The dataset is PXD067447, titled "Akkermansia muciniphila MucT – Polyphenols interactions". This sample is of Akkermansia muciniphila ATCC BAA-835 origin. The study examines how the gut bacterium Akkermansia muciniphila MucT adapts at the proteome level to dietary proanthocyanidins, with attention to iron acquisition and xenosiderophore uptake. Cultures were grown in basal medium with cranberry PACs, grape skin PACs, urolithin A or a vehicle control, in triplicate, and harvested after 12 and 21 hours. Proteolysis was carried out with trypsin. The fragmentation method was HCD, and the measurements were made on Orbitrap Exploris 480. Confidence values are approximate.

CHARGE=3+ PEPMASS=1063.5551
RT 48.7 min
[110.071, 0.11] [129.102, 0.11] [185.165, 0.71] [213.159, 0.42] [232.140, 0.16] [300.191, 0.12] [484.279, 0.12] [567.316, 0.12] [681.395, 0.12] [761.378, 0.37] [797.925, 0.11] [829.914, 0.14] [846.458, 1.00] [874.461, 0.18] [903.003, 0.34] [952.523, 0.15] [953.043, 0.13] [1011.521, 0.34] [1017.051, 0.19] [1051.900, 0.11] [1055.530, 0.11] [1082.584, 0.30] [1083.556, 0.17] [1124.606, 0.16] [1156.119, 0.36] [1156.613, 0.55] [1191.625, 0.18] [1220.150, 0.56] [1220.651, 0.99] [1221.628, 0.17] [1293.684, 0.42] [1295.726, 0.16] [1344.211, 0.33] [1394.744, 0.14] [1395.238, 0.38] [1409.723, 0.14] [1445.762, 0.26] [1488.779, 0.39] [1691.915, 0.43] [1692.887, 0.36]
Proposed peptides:
- IVSTTTFGAFMEVLPGKDGLIHISELAEGR (90%)
Modified residues: none | Elemental formula: C143H230N36O44S | Precursor error: -4.8 ppm | Bonds covered: 20 of 29 | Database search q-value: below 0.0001 | Source protein: Polyribonucleotide nucleotidyltransferase (pnp, B2UNA9) | Location: 635-664 | Protein's organism: Akkermansia muciniphila | Residues whose order the peaks leave open: I1-V2, G16-K17, D18-L20, S24-E28, G29-R30
Fragment ions: 232.140 is y2, 761.378 is y7, 874.461 is y8, 1011.521 is y9, 1124.606 is y10, 1409.723 is y13, 797.925 is y15^2, 1691.915 is y16, 846.458 is y16^2, 903.003 is y17^2, 952.523 is y18^2, 1017.051 is y19^2, 1082.584 is y20^2, 1156.119 is y21^2, 1191.625 is y22^2, 1220.150 is y23^2, 1293.684 is y24^2, 1344.211 is y25^2, 1394.744 is y26^2, 1488.779 is y28^2, 213.159 is b2, 300.191 is b3, 1220.651 is y11-NH3, 484.279 is b5-H2O, 185.165 is a2, 110.071 is imm(H), 1156.613 is y21^2 13C, 1395.238 is y26^2 13C